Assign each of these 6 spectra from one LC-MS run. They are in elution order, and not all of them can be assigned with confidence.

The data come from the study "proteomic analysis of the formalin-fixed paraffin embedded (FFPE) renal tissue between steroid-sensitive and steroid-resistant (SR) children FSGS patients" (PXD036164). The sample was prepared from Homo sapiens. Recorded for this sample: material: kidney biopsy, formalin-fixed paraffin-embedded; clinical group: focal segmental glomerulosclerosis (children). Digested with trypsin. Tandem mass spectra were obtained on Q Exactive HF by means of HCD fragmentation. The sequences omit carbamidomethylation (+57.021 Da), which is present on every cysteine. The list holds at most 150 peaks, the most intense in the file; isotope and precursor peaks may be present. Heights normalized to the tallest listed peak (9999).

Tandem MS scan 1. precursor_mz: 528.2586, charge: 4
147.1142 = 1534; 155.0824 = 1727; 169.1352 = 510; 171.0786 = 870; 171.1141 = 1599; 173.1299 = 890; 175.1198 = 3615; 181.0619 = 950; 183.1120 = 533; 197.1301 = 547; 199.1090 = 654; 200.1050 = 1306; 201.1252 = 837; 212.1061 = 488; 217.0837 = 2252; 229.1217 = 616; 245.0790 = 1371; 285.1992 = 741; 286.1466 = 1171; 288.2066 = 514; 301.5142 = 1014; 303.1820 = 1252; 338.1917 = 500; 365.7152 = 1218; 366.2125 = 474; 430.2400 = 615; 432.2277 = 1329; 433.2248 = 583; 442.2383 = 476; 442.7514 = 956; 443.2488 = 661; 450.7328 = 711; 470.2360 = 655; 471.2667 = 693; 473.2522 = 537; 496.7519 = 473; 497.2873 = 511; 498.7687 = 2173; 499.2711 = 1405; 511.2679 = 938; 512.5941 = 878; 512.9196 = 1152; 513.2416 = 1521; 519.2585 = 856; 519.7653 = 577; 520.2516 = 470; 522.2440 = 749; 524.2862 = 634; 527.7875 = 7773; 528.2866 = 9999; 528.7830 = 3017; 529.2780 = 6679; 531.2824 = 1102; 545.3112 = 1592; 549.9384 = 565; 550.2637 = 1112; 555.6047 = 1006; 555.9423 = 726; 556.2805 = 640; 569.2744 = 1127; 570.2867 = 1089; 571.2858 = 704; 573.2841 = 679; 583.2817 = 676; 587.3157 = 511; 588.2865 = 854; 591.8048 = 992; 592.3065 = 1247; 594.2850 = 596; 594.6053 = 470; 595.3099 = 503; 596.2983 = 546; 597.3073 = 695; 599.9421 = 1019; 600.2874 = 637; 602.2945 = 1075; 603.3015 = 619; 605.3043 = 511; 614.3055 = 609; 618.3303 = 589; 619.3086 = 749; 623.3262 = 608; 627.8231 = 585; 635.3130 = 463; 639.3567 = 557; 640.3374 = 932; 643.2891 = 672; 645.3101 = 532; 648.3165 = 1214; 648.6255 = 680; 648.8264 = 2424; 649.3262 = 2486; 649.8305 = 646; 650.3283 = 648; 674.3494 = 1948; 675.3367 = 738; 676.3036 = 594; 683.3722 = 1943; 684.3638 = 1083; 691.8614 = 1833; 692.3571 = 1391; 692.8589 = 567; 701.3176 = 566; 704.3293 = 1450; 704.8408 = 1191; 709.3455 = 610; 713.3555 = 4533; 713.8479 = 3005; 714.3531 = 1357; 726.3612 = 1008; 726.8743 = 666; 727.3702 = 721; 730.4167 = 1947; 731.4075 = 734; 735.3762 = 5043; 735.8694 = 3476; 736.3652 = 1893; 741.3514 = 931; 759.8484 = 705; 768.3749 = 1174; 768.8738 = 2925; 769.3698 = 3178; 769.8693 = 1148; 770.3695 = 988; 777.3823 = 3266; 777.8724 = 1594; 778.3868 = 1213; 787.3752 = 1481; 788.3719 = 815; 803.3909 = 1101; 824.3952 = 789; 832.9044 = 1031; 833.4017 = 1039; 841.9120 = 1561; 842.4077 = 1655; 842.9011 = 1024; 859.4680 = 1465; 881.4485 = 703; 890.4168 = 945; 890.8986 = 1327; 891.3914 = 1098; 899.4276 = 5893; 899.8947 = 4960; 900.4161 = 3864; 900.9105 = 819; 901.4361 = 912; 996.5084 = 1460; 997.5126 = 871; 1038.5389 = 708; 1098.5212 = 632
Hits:
1. AAGIDEQENWHEGK[Methyl]ENIR: 45%
2. AAGIDEQENWHEGKE[Methyl]NIR: 40%
3. another sequence or form: 15%
The fragments leave the site open.
Fragment annotation under the best match: y1 at 175.1198 | b3 at 200.1050 | y2 at 288.2066 | y6 2+ at 365.7152 | y7 2+ at 430.2400 | y8 2+ at 498.7687 | y8 2+ isotope at 499.2711 | y4 at 531.2824 | y9-NH3 2+ at 583.2817 | y9 2+ at 591.8048 | y9 2+ isotope at 592.3065 | y14 3+ at 599.9421 | y10 2+ at 648.8264 | y10 2+ isotope at 649.3262 | y10 2+ 2nd isotope at 649.8305 | y10 2+ 3rd isotope at 650.3283 | y11-H2O 2+ at 704.3293 | y11-NH3 2+ at 704.8408 | y11 2+ at 713.3555 | y6 at 730.4167 | y12-H2O 2+ at 768.3749 | y12-NH3 2+ at 768.8738 | y12-NH3 2+ isotope at 769.3698 | y12-NH3 2+ 2nd isotope at 769.8693 | y12-NH3 2+ 3rd isotope at 770.3695 | y12 2+ at 777.3823 | y13-H2O 2+ at 832.9044 | y13-H2O 2+ isotope at 833.4017 | y13 2+ at 841.9120 | y13 2+ isotope at 842.4077 | y7 at 859.4680 | y14-H2O 2+ at 890.4168 | y14-NH3 2+ at 890.8986 | y14 2+ at 899.4276 | y8 at 996.5084 | y8 isotope at 997.5126

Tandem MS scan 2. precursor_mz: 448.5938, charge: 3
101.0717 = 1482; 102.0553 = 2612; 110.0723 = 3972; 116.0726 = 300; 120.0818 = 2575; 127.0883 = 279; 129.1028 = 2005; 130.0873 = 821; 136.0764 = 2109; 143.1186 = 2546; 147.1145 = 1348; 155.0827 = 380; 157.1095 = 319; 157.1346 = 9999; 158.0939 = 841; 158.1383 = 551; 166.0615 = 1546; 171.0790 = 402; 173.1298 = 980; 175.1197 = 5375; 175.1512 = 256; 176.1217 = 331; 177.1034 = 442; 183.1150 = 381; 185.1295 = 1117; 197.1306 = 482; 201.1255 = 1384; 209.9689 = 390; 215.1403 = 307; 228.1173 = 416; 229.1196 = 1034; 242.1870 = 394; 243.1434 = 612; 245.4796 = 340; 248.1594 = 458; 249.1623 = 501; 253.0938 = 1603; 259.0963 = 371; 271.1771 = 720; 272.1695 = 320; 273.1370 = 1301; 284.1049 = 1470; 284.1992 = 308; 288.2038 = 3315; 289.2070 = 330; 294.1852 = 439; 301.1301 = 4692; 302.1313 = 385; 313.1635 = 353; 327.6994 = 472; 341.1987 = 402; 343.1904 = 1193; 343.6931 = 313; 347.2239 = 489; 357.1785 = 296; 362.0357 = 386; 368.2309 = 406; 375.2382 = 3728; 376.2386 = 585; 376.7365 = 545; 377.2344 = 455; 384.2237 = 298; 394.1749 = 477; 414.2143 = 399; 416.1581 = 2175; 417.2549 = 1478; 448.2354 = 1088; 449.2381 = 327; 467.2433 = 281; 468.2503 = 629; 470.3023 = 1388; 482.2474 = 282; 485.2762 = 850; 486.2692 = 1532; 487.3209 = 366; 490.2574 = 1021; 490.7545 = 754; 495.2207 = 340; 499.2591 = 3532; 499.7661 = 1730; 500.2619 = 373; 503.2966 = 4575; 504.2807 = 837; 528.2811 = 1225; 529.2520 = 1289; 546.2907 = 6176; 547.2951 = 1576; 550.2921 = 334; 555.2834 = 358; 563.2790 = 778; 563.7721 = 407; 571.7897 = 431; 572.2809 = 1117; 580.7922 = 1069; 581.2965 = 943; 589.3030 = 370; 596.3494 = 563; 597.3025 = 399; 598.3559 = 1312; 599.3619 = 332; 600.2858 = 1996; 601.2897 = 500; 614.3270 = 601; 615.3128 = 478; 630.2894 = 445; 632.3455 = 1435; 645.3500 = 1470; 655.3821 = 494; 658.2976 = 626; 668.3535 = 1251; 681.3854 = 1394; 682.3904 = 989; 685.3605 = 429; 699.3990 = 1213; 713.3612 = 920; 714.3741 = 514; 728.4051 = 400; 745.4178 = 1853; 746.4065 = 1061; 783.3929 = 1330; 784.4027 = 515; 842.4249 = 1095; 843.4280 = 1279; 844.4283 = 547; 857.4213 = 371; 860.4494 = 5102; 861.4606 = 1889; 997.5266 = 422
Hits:
1. VK[Methyl]IDQTVEELR: 85%
2. another sequence or form: 15%
Fragment annotation: Q immonium at 101.0717 | E immonium at 102.0553 | y1-H2O at 157.1095 | y1-NH3 at 158.0939 | y1 at 175.1197 | y1 isotope at 176.1217 | b2 at 242.1870 | y2-NH3 at 271.1771 | y2 at 288.2038 | y2 isotope at 289.2070 | b6-H2O 2+ at 341.1987 | internal IDQ at 357.1785 | b4 at 470.3023 | y4-H2O at 528.2811 | y4 at 546.2907 | y4 isotope at 547.2951 | b5 at 598.3559 | b5 isotope at 599.3619 | y10-NH3 2+ at 614.3270 | y5 at 645.3500 | b6 at 699.3990 | y6-H2O at 728.4051 | y6 at 746.4065

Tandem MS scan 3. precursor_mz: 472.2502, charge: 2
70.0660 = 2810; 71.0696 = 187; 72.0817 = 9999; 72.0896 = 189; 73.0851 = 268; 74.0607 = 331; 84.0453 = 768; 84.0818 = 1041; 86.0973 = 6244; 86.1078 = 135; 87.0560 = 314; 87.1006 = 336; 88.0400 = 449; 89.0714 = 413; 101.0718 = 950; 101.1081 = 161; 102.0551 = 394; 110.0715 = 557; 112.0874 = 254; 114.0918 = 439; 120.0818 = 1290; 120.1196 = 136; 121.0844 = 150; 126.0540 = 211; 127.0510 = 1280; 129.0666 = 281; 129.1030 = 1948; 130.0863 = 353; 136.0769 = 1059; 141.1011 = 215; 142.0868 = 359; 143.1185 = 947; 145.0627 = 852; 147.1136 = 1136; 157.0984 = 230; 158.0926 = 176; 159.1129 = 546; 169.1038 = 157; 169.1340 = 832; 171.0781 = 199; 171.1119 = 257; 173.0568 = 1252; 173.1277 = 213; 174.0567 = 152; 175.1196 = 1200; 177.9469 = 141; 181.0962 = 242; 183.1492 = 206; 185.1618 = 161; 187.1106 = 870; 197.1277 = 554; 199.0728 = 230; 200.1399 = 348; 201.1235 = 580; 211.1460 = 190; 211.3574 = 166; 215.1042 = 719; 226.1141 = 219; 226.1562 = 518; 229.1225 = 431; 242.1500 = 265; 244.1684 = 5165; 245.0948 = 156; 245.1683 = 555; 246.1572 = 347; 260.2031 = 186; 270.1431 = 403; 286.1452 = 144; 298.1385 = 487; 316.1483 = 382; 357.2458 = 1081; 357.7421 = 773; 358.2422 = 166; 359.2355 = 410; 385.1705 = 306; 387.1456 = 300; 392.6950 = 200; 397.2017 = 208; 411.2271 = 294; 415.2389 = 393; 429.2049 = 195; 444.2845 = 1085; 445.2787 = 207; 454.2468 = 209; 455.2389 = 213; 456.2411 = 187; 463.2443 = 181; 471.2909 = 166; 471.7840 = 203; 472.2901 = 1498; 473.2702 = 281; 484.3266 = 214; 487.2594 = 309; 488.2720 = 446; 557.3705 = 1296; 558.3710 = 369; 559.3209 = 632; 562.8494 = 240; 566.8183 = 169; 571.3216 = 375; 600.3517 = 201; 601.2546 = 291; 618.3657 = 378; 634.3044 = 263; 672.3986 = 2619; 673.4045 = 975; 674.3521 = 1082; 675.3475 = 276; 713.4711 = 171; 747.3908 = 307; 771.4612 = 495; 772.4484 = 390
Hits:
1. [Formyl]-LQDAEIAR: 60%
2. another sequence or form: 40%
Fragment annotation: E-H2O immonium at 84.0453 | L/I immonium at 86.0973 | L/I immonium isotope at 87.1006 | D immonium at 88.0400 | Q immonium at 101.0718 | E immonium at 102.0551 | R-NH3 immonium at 112.0874 | a1 at 114.0918 | b1 at 142.0868 | y1-NH3 at 158.0926 | y1 at 175.1196 | a2 at 242.1500 | y2 at 246.1572 | b2 at 270.1431 | y3 at 359.2355 | b3 at 385.1705 | y7-H2O 2+ at 392.6950 | parent-H2O 2+ at 463.2443 | y5 at 559.3209 | y6 at 674.3521

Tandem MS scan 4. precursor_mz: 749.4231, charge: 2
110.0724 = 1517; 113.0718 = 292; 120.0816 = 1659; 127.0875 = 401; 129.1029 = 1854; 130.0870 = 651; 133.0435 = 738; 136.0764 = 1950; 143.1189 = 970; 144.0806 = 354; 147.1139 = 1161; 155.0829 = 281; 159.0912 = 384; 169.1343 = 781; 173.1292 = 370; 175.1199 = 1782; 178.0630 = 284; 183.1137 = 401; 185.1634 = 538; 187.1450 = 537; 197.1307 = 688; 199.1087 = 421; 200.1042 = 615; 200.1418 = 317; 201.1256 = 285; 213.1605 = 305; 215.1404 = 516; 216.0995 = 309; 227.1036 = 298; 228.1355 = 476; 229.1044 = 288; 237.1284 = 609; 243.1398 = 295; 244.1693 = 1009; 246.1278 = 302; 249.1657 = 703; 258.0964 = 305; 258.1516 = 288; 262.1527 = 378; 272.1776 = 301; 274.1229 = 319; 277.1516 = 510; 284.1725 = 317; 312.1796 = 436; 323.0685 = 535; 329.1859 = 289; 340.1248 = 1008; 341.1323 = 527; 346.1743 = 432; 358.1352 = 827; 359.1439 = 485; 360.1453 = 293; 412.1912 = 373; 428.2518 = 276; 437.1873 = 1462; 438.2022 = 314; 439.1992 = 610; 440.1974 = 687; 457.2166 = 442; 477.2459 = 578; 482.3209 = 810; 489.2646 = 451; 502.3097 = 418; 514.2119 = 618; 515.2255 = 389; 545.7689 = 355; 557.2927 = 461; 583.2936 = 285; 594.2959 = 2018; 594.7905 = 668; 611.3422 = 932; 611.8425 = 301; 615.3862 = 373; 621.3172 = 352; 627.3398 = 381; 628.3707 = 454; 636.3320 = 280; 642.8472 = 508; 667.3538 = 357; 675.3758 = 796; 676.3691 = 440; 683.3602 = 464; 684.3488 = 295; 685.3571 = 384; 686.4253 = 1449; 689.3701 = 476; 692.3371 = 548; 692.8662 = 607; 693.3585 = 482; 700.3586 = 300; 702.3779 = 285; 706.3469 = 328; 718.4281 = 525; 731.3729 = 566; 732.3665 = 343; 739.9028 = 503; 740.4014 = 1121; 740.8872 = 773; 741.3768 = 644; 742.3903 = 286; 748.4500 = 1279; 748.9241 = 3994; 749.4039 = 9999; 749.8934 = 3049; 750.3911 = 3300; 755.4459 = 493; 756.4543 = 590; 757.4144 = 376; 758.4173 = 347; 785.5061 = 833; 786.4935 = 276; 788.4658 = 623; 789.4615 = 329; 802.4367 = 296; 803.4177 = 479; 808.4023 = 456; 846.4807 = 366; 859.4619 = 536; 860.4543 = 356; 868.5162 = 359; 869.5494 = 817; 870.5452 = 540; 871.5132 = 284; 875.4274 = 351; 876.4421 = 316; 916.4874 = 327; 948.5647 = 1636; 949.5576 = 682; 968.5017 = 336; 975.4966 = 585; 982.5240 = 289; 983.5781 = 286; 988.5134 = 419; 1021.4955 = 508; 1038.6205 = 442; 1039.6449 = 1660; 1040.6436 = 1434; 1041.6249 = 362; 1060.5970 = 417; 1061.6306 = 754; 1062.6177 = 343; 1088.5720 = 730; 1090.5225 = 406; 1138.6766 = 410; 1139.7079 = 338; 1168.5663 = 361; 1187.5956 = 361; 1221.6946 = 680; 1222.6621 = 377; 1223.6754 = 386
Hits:
1. LYCIYVAIGQK[Methyl]R: 85%
2. another sequence or form: 15%
Fragment annotation: C(cam) immonium at 133.0435 | Y immonium at 136.0764 | y1 at 175.1199 | b2 at 277.1516 | b3 at 437.1873 | y4 at 502.3097 | y10 2+ at 611.3422 | y10 2+ isotope at 611.8425 | y5 at 615.3862 | y11-NH3 2+ at 684.3488 | y6 at 686.4253 | y11 2+ at 692.8662 | parent-H2O 2+ at 740.4014 | y7 at 785.5061 | y8 at 948.5647 | y9 at 1061.6306 | y10 at 1221.6946

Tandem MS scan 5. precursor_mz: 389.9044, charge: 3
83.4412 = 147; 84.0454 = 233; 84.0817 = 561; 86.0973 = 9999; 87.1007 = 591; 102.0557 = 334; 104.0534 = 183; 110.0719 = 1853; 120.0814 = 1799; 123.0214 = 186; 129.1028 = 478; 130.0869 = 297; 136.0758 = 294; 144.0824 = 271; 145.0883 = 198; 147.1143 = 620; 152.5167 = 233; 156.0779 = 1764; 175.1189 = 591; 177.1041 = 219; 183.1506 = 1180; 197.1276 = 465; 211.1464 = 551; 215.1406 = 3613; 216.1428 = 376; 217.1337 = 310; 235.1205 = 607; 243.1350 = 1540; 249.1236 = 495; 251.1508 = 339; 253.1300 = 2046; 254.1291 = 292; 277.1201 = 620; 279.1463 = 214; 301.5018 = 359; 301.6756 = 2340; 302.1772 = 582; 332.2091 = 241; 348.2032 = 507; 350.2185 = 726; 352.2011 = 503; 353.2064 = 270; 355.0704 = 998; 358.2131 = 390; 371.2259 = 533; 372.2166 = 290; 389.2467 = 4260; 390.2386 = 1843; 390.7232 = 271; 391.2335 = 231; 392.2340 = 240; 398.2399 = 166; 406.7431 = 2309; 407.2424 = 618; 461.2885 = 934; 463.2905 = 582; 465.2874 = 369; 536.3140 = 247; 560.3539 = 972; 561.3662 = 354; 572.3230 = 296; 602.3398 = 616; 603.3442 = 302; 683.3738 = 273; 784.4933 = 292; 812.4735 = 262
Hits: no reliable match

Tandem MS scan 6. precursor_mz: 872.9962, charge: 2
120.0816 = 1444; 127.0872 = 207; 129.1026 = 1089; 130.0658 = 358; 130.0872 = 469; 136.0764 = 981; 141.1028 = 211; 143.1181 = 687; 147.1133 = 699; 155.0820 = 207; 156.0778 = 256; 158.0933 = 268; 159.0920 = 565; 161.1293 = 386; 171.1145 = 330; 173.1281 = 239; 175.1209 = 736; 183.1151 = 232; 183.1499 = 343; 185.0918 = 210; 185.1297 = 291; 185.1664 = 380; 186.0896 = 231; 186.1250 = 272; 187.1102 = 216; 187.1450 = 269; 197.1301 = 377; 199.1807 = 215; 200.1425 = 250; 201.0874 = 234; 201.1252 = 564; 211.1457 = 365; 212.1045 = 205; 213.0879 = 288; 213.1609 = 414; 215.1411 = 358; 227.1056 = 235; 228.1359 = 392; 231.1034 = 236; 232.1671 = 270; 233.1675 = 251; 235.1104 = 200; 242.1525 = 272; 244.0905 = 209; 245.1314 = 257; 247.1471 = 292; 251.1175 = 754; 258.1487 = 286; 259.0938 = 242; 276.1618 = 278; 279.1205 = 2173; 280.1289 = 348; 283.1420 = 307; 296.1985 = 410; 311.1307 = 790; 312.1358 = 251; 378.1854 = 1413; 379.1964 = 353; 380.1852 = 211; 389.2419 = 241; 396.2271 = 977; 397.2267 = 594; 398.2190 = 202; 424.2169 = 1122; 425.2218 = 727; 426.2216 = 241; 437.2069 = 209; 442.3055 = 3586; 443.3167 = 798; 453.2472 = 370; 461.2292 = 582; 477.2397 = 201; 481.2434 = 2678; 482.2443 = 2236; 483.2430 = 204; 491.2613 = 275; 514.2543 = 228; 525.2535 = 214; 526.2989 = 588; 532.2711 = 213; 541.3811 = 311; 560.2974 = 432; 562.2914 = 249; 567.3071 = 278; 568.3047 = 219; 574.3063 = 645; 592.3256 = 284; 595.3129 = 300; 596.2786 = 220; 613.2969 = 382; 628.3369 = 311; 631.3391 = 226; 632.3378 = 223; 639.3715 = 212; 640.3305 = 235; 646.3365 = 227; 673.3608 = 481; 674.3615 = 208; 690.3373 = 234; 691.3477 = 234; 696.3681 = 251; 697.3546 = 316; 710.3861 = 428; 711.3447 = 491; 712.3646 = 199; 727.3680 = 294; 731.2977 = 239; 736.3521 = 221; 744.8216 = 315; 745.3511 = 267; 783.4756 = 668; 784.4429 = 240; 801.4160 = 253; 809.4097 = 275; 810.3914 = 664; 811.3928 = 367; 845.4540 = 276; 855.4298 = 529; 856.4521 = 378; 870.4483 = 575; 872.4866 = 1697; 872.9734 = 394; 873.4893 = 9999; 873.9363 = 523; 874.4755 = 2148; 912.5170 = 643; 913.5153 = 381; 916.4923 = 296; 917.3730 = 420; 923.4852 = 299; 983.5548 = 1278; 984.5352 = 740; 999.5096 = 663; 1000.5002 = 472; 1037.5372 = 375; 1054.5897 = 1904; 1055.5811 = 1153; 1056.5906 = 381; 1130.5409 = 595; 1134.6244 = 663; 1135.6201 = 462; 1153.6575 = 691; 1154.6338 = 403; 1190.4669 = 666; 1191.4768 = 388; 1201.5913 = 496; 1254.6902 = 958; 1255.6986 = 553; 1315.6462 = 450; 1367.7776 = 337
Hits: unassigned